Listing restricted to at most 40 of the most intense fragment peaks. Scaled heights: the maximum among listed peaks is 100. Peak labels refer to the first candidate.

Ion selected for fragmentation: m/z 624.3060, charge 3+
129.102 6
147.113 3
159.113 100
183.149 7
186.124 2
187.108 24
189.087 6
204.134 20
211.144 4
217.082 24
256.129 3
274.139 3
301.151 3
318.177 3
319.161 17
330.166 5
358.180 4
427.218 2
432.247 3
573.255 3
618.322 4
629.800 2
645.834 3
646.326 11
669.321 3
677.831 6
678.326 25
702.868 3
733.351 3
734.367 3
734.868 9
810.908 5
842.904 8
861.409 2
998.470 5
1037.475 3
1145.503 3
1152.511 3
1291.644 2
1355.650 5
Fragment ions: none
Likeliest peptide: unidentified
Observed mass: 1869.896 Da

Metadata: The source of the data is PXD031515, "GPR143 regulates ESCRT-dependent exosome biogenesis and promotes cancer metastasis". The biological material was derived from Homo sapiens. Which instrument? Q Exactive.